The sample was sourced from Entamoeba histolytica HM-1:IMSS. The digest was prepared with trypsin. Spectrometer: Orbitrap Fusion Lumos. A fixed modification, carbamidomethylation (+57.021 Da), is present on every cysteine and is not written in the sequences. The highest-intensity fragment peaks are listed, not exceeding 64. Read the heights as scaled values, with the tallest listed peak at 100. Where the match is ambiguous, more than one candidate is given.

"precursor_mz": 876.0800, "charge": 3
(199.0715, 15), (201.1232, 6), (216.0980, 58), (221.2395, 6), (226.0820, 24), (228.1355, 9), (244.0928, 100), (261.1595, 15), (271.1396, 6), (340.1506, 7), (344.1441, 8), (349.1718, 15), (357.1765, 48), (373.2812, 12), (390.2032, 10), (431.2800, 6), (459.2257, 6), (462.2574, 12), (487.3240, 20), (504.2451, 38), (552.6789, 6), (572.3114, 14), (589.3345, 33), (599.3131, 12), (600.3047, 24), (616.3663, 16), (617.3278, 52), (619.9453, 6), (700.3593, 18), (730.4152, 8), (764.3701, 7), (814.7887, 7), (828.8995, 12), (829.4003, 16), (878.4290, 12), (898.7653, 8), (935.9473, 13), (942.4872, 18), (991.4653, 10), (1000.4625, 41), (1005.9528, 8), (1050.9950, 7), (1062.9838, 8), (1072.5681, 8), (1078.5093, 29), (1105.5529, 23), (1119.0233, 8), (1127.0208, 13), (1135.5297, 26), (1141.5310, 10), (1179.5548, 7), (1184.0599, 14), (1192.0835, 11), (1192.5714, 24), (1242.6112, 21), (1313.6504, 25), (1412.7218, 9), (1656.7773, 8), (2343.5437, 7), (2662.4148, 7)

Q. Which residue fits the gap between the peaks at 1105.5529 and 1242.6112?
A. The gap equals 137.0583 and corresponds to histidine (H), which has a residue mass of 137.0589.

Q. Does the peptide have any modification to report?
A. No, none to report.

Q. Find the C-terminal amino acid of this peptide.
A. It is lysine (K).

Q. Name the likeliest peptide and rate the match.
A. NELNGVEDVEDVAHYIETHLSDK
Confidence in the match: high, 99%
Competing matches: none

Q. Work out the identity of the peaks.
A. 244.0928 -> b2 | 216.0980 -> a2 | 357.1765 -> b3 | 1000.4625 -> y17++ | 1078.5093 -> y19++ | 1135.5297 -> y20++ | 1313.6504 -> y11 | 226.0820 -> b2-H2O | 1105.5529 -> y9 | 1242.6112 -> y10 | 942.4872 -> y8 | 700.3593 -> y6 | 829.4003 -> y7 | 349.1718 -> y3 | 1127.0208 -> y20-NH3++ | 935.9473 -> y16++ | 599.3131 -> y5 | 828.8995 -> y14++ | 878.4290 -> y15++ | 462.2574 -> y4 | 1192.0835 -> y21++ | 991.4653 -> y17-H2O++ | 228.1355 -> LN internal | 1412.7218 -> y12 | 1656.7773 -> y14 | 344.1441 -> VED internal | 1005.9528 -> b18-NH3++ | 764.3701 -> y13++ | 340.1506 -> b3-NH3 | 271.1396 -> NGV internal | 201.1232 -> LS internal

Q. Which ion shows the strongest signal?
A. That peak, m/z 244.0928, is b2: the first 2 residues (NE), charge 1+.

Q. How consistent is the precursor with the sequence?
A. Calculation gives m/z 876.0804, hence an error of -0.5 ppm.

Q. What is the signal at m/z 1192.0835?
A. m/z 1192.0835 is identified as y21++, representing the last 21 residues (LNGVEDVEDVAHYIETHLSDK), charge 2+.